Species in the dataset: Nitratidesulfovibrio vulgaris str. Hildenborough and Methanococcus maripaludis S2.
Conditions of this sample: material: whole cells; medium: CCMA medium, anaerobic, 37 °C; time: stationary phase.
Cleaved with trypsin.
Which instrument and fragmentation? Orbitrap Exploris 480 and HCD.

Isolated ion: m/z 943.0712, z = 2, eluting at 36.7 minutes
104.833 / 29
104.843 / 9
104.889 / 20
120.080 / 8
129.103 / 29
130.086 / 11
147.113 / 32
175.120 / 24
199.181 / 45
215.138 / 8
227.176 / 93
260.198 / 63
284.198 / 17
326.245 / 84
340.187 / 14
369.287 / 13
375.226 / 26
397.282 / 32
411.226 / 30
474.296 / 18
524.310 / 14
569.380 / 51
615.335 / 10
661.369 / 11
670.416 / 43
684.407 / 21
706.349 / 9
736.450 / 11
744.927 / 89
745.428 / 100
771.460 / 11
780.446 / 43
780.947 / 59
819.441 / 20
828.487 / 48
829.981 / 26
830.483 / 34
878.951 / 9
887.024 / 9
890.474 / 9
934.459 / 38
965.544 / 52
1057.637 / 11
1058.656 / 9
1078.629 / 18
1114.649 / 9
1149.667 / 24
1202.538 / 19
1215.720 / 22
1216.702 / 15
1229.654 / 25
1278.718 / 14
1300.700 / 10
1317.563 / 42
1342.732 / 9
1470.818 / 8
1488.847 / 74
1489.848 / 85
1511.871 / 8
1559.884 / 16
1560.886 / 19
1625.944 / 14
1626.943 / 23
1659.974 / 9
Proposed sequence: LLVAPLEALHGTPVVDIK, 99%
Modifications: none
Formula: C88H149N21O24
Calculated monoisotopic mass: 1884.1084 Da
Matched intensity: 75%
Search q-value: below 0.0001
From protein: TsaA-like domain-containing protein (DVU_0158, Q72FQ5)
Location: 114-131
Order not fixed by the main ion series: P5-L6, P13-V14
Marked peaks: 147.113 y(1), 260.198 y(2), 375.226 y(3), 474.296 y(4), 670.416 y(6), 771.460 y(7), 828.487 y(8), 965.544 y(9), 1078.629 y(10), 1149.667 y(11), 1278.718 y(12), 1488.847 y(14), 744.927 y(14)²⁺, 1559.884 y(15), 780.446 y(15)²⁺, 829.981 y(16)²⁺, 227.176 b(2), 326.245 b(3), 397.282 b(4), 1057.637 b(10), 1215.720 b(12), 1625.944 b(16), 129.103 y(1)-H2O, 130.086 y(1)-NH3, 199.181 a(2), 369.287 a(4), 284.198 int(LVA), 340.187 int(PLE), 411.226 int(APLE), 524.310 int(PLEAL), 661.369 int(PLEALH), 745.428 y(14)²⁺ isotope, 780.947 y(15)²⁺ isotope, 830.483 y(16)²⁺ isotope, 1489.848 y(14) isotope, 1560.886 y(15) isotope, 1626.943 b(16) isotope